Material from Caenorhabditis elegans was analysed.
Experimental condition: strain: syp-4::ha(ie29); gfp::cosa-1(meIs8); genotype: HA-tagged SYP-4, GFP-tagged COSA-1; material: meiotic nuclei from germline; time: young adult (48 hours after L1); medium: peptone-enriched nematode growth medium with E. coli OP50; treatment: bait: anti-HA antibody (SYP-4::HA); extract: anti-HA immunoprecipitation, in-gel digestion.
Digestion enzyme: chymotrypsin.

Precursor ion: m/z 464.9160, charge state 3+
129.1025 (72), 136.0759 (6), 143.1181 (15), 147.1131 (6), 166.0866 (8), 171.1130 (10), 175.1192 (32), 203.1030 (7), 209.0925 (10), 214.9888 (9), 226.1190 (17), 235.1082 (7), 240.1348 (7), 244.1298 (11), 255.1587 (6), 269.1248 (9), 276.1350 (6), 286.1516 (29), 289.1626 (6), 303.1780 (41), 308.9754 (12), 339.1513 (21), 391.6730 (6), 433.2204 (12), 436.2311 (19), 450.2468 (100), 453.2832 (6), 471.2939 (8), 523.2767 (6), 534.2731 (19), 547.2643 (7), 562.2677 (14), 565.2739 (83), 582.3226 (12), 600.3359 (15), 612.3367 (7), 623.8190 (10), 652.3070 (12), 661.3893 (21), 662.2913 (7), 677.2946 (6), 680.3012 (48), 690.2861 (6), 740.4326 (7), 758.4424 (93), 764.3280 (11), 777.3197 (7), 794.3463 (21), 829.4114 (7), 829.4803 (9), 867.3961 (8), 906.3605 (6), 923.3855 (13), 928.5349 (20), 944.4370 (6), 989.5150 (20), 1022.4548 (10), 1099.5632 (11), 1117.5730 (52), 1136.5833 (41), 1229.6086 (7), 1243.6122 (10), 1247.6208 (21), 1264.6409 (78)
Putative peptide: KQIRNTSEGGRF
Confidence in the match: almost certain
Calculated mass: 1391.7270 Da; Explained intensity: 24%; Bonds covered: 7 of 11; Neutral mass: 1391.726 Da; Order taken from the database: I3-R4, N5-T6, G9-R11
Explained peaks: y1 = 166.0866, b2-NH3 = 240.1348, y4 = 436.2311, y5-H2O = 547.2643, y5 = 565.2739, y11-H2O^2 = 623.8190, y6 = 652.3070, y8 = 867.3961, y10 = 1136.5833, y11-NH3 = 1247.6208, y11 = 1264.6409